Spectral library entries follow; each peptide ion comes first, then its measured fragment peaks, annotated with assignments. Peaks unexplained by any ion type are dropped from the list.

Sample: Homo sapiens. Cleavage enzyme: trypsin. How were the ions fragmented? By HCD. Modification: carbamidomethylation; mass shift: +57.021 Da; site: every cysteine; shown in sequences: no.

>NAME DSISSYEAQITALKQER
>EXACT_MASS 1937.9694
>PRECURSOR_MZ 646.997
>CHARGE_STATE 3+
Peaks
1. 101.071 / 66 Q immonium
2. 136.076 / 365 Y immonium
3. 173.129 / 169 int SI-CO
4. 175.072 / 251 a2+
5. 175.119 / 192 y1+
6. 185.056 / 106 b2-H2O+
7. 200.103 / 106 int AQ
8. 201.124 / 141 int SI
9. 203.067 / 292 b2+
10. 223.108 / 143 int SY-CO
11. 251.103 / 94 int SY
12. 265.119 / 74 int YE-CO
13. 288.155 / 63 a3+
14. 293.114 / 192 int YE
15. 298.140 / 468 b3-H2O+
16. 304.162 / 65 y2+
17. 311.136 / 67 int EAQ-H2O
18. 316.151 / 101 b3+
19. 320.125 / 175 int SSY-H2O
20. 329.146 / 91 int EAQ
21. 338.134 / 63 int SSY
22. 364.151 / 102 int YEA
23. 380.145 / 83 int SYE
24. 385.173 / 87 b4-H2O+
25. 403.185 / 74 b4+
26. 432.221 / 215 y3+
27. 451.182 / 61 int SYEA
28. 467.179 / 128 int SSYE
29. 479.787 / 78 y8++
30. 492.210 / 57 int YEAQ
31. 535.304 / 65 y9-NH3++
32. 543.818 / 110 y9++
33. 560.316 / 236 y4+
34. 579.337 / 396 y10++
35. 634.850 / 79 y11-H2O++
36. 643.858 / 307 y11++
37. 673.400 / 222 y5+
38. 725.389 / 299 y12++
39. 744.438 / 311 y6+
40. 759.901 / 53 y13-H2O++
41. 768.905 / 418 y13++
42. 803.416 / 72 y14-H2O++
43. 803.914 / 109 y14-NH3++
44. 812.421 / 947 y14++
45. 845.485 / 1000 y7+
46. 868.966 / 67 y15++
47. 869.462 / 82 y15++ iso1
48. 958.568 / 530 y8+
49. 1086.628 / 405 y9+
50. 1157.665 / 331 y10+
51. 1286.707 / 113 y11+
Est. probability: 99%

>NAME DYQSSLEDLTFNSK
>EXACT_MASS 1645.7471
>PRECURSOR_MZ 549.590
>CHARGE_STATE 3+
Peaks
1. 120.081 / 400 F immonium
2. 129.102 / 194 y1-H2O+
3. 136.075 / 332 Y immonium
4. 147.112 / 112 y1+
5. 173.128 / 105 int SL-CO
6. 201.123 / 264 int SL
7. 215.139 / 96 int LT
8. 221.127 / 71 int TF-CO
9. 227.065 / 128 int ED-H2O
10. 229.118 / 78 int DL
11. 234.144 / 270 y2+
12. 243.133 / 96 int LE
13. 245.076 / 75 int ED
14. 249.122 / 110 int TF
15. 251.102 / 833 a2+
16. 279.097 / 175 b2+
17. 292.128 / 98 int YQ
18. 331.160 / 98 y3-NH3+
19. 348.187 / 403 y3+
20. 358.162 / 68 int LED
21. 363.167 / 67 int TFN
22. 407.154 / 196 b3+
23. 476.178 / 74 b4-H2O+
24. 494.186 / 100 b4+
25. 495.256 / 523 y4+
26. 563.211 / 98 b5-H2O+
27. 596.302 / 1000 y5+
28. 676.295 / 119 b6-H2O+
29. 709.391 / 207 y6+
30. 806.402 / 86 y7-H2O+
31. 824.413 / 323 y7+
32. 935.436 / 85 y8-H2O+
33. 953.450 / 95 y8+
Est. probability: 99%

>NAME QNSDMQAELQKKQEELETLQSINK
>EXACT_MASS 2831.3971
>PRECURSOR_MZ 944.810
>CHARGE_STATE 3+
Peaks
1. 101.072 / 94 a1+
2. 129.102 / 155 y1-H2O+
3. 147.113 / 81 y1+
4. 225.099 / 35 b2-H2O+
5. 226.083 / 103 b2-NH3+
6. 242.151 / 35 int LQ
7. 243.109 / 106 b2+
8. 261.155 / 229 y2+
9. 428.141 / 174 b4-NH3+
10. 461.270 / 104 y4+
11. 559.187 / 34 b5-NH3+
12. 758.282 / 68 b7-NH3+
13. 803.456 / 120 y7+
14. 887.336 / 64 b8-NH3+
15. 932.513 / 108 y8+
16. 938.818 / 310 parent-H2O+++
17. 939.139 / 1000 parent-NH3+++
18. 965.046 / 91 y16++
19. 1045.589 / 70 y9+
20. 1065.075 / 126 y18++
21. 1129.116 / 73 y19++
22. 1129.617 / 110 y19++ iso1
23. 1174.643 / 65 y10+
24. 1178.077 / 36 b20-NH3++
25. 1295.665 / 94 y22++
26. 1296.156 / 179 y22++ iso1
27. 1303.676 / 79 y11+
Est. probability: 99%

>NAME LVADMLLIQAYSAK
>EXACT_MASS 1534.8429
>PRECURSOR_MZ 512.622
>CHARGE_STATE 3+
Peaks
1. 101.072 / 155 Q immonium
2. 104.053 / 371 M immonium
3. 129.103 / 295 y1-H2O+
4. 130.087 / 177 y1-NH3+
5. 136.076 / 391 Y immonium
6. 147.113 / 376 y1+
7. 185.165 / 751 a2+
8. 199.181 / 232 int LL-CO
9. 200.103 / 95 int QA
10. 213.160 / 299 b2+
11. 217.137 / 140 int ML-CO
12. 218.150 / 283 y2+
13. 227.176 / 202 int LL
14. 235.108 / 78 int AY
15. 242.150 / 194 int IQ
16. 245.132 / 247 int ML
17. 247.075 / 103 int DM
18. 286.140 / 163 int VAD
19. 304.129 / 135 int AYS-H2O
20. 305.182 / 587 y3+
21. 313.186 / 110 int IQA
22. 318.112 / 390 int ADM
23. 322.140 / 98 int AYS
24. 325.169 / 217 y6-H2O++
25. 358.216 / 180 int MLL
26. 360.159 / 241 int DML
27. 363.166 / 114 int QAY
28. 399.224 / 266 b4+
29. 431.197 / 380 int ADML
30. 468.246 / 477 y4+
31. 473.242 / 128 int DMLL
32. 502.269 / 82 a5+
33. 530.265 / 387 b5+
34. 539.283 / 803 y5+
35. 615.354 / 138 a6+
36. 643.349 / 351 b6+
37. 649.331 / 228 y6-H2O+
38. 650.313 / 603 y6-NH3+
39. 667.341 / 1000 y6+
40. 756.432 / 135 b7+
41. 763.394 / 99 y7-NH3+
42. 780.425 / 751 y7+
43. 893.509 / 310 y8+
Est. probability: 99%

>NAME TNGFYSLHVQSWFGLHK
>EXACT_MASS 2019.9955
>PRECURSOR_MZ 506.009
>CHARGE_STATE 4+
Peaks
1. 110.072 / 402 H immonium
2. 120.081 / 1000 F immonium
3. 129.103 / 297 y1-H2O+
4. 136.076 / 486 Y immonium
5. 159.092 / 476 W immonium
6. 172.072 / 71 int NG
7. 177.103 / 417 int GF-CO
8. 199.072 / 105 b2-NH3+
9. 205.098 / 75 int GF
10. 216.099 / 211 b2+
11. 237.135 / 90 int HV
12. 251.152 / 106 int LH
13. 266.163 / 164 y2-H2O+
14. 274.120 / 196 int SW
15. 284.173 / 284 y2+
16. 301.179 / 62 y5++
17. 308.173 / 96 int GLH
18. 338.184 / 152 int SLH
19. 454.279 / 434 y4+
20. 501.248 / 125 b9-H2O++
21. 601.348 / 403 y5+
22. 619.827 / 221 y10++
23. 676.371 / 72 y11++
24. 719.885 / 195 y12++
25. 720.388 / 215 y12++ iso1
26. 787.427 / 99 y6+
27. 801.417 / 271 y13++
28. 801.919 / 306 y13++ iso1
29. 874.459 / 173 y7+
30. 985.496 / 120 y8-NH3+
31. 1002.513 / 173 y8+
32. 1101.589 / 172 y9+
Est. probability: 99%